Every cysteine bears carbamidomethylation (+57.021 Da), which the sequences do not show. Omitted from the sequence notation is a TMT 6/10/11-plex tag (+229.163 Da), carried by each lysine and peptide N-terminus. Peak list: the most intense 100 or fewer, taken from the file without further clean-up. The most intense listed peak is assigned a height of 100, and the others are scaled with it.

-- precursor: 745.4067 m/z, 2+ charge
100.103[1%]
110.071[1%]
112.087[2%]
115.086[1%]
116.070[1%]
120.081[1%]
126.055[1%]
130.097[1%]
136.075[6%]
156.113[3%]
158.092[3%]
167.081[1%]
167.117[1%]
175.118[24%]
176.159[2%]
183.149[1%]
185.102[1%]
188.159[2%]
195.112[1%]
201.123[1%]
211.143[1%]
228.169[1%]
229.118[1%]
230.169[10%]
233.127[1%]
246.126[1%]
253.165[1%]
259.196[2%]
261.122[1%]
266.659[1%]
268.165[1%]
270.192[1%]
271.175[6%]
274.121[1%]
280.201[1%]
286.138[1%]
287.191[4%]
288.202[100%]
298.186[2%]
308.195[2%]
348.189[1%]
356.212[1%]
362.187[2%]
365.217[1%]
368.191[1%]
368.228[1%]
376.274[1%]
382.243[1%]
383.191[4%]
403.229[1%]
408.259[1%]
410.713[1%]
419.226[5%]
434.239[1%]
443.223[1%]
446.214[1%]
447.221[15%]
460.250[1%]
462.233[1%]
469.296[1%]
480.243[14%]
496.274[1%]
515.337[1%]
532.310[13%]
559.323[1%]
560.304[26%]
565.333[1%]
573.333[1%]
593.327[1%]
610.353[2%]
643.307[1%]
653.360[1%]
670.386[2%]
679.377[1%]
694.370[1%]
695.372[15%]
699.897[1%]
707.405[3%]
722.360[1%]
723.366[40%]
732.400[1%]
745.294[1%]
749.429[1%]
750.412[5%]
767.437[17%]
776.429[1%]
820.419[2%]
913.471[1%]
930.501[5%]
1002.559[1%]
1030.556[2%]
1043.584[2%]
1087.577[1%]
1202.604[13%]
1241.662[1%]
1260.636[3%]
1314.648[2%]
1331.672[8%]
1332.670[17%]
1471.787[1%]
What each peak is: 112.087 (imm(R-NH3)), 136.075 (imm(Y)), 158.092 (y1-NH3), 167.117 (int. PP-CO), 175.118 (y1), 183.149 (int. PL-CO), 195.112 (int. PP), 201.123 (int. DI-CO), 211.143 (int. PL), 229.118 (int. DI), 230.169 (tag ion), 233.127 (int. YP-CO), 246.126 (int. CL-CO), 259.196 (a1), 261.122 (int. YP), 268.165 (int. PLG), 270.192 (y2-H2O), 271.175 (y2-NH3), 274.121 (int. CL), 286.138 (int. LGD), 287.191 (b1), 288.202 (y2), 308.195 (int. PPL), 365.217 (int. PPLG), 383.191 (int. PLGD), 403.229 (y3), 419.226 (a2), 443.223 (y4-NH3), 447.221 (b2), 460.250 (y4), 480.243 (int. PPLGD), 496.274 (int. PLGDI), 532.310 (a3), 560.304 (b3), 573.333 (y5), 593.327 (int. PPLGDI), 653.360 (y6-NH3), 670.386 (y6), 695.372 (a4), 723.366 (b4), 749.429 (y7-H2O), 750.412 (y7-NH3), 767.437 (y7), 820.419 (b5), 913.471 (y8-NH3), 930.501 (y8), 1002.559 (a7), 1030.556 (b7), 1043.584 (y9), 1087.577 (b8), 1202.604 (b9)
Top candidate: GCLYPPLGDIR - 99%
Bond coverage: 10 of 10
Species: Nematostella vectensis
Observed mass: 1488.799 Da

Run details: The sample analysed here came from Nematostella vectensis. Recorded for this sample: material: decellularized mesoglea (extracellular matrix). The protease here was trypsin. The spectra were recorded on Q Exactive.